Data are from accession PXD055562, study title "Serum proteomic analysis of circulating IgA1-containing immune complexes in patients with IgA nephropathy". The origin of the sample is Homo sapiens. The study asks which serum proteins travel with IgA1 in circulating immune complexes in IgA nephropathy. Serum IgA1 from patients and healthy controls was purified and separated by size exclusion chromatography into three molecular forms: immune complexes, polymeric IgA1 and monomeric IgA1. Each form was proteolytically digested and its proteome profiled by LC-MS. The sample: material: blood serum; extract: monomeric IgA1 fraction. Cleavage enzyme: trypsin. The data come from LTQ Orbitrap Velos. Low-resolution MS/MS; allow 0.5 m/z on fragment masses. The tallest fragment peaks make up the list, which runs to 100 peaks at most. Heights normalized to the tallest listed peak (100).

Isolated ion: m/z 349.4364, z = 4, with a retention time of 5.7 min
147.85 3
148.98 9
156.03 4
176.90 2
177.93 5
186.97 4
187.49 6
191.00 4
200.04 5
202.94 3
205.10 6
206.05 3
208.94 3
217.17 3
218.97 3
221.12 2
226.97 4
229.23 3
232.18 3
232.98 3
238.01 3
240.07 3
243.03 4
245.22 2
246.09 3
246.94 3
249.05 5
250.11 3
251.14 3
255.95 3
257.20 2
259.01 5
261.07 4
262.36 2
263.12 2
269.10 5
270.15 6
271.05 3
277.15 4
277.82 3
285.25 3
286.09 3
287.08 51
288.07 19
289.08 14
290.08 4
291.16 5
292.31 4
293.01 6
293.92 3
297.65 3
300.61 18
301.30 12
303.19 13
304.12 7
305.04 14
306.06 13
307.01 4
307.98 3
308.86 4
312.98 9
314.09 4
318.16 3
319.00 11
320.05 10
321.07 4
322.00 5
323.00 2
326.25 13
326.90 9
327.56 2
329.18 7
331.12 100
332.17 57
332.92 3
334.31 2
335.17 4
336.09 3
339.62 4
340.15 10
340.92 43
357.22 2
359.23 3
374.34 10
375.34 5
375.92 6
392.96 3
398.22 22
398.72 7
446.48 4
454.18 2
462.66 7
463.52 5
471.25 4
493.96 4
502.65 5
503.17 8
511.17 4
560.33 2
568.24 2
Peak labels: 303.19 = y2 +QR; 374.34 = y3 +A; 398.22 = y7(2+); 270.15 = b2 +RL; 471.25 = b4 +SN; 300.61 = b5(2+) +E; 340.15 = b3-NH3; 340.92 = y6(2+) or y9-H2O(3+)
Candidate peptides:
1. RLSNENHGIAQR (0.90)
Modifications: none | Chemical formula: C56H95N23O19 | Precursor error: -0.7 ppm | Intensity explained: 17% | Bond coverage: 5 of 11 | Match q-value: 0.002 | Protein's organism: Homo sapiens